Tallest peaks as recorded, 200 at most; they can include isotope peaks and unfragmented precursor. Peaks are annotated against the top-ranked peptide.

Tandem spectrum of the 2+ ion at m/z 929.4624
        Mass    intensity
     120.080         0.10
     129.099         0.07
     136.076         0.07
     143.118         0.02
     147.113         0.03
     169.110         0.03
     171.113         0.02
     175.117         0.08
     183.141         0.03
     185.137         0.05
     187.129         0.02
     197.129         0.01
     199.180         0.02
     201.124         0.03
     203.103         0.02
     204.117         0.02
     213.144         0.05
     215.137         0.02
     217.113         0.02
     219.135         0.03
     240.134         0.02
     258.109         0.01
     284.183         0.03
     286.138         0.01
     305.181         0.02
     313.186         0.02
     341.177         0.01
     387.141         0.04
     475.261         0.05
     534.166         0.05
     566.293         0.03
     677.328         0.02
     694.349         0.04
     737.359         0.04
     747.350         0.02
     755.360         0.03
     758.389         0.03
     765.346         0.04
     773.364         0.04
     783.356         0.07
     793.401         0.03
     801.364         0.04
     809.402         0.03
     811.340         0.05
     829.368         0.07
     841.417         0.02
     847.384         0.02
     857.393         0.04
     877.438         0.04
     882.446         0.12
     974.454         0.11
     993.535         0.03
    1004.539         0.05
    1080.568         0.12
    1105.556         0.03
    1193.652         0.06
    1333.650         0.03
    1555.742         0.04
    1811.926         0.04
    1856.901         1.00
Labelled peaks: y1 +K = 147.11, y3 +TG = 305.18, y5 +NF = 566.29, y6 +Q = 694.35, y9 +SLV = 993.54, y10 +S = 1080.57, y11 +I = 1193.65, b3 +EAG = 258.11, y6-NH3 = 677.33, b5-H2O = 534.17, immonium F = 120.08
What it could be:
1. EAGM[Oxidation]M[Oxidation]LISSLVQNFTGK (prob. 99%)
Chemical formula: C79H132N20O27S2
Monoisotopic mass: 1856.9012 Da
Share of listed intensity explained: 15%
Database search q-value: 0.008
Order taken from the database: E1-G3, M4-L6, S9-V11, N13-F14, T15-G16

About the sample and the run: Enzyme: trypsin.